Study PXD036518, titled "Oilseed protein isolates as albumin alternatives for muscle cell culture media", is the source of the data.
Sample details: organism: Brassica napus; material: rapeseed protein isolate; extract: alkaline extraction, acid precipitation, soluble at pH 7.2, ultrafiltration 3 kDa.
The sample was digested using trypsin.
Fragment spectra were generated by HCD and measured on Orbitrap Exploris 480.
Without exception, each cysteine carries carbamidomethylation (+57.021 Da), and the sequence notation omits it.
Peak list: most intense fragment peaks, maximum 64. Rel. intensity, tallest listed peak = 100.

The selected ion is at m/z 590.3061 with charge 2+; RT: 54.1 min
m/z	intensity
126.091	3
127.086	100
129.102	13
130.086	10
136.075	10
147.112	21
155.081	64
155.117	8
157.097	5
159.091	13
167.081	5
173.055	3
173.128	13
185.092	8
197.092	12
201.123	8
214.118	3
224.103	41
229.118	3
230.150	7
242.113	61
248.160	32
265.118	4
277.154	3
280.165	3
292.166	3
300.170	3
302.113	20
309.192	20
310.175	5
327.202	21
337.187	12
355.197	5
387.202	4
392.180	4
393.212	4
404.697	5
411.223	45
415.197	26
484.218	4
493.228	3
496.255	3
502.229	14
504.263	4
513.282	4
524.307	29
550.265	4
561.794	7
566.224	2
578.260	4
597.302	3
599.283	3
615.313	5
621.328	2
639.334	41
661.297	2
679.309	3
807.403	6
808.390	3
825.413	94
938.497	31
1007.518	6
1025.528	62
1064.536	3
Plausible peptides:
#1 GPSLWDLYTK (confidence 50%)
#2 GPSLWDIYTK (confidence 50%)
Fragment ions, assuming the first:
y1	147.112
y2	248.160
y3	411.223
y4	524.307
y5	639.334
y6	825.413
y7	938.497
y8	1025.528
y9++	561.794
b2	155.081
b3	242.113
b4	355.197
y1-H2O	129.102
y1-NH3	130.086
y2-H2O	230.150
y3-H2O	393.212
y5-H2O	621.328
y6-H2O	807.403
y6-NH3	808.390
y6-NH3++	404.697
y8-H2O	1007.518
y8-H2O++	504.263
b3-H2O	224.103
b4-H2O	337.187
a2	127.086
a3	214.118
a4	327.202
int(PS-CO)	157.097
int(PS-H2O)	167.081
int(SL-CO)	173.128
int(PS)	185.092
int(SL)	201.123
int(DL)	229.118
int(YT)	265.118
int(LY)	277.154
int(LW)	300.170
int(WD)	302.113
int(SLW)	387.202
int(DLY)	392.180
int(LWD)	415.197
int(DLYT)	493.228
int(SLWD)	502.229
int(WDLY)	578.260
int(PSLWD)	599.283
immonium Y	136.075
immonium W	159.091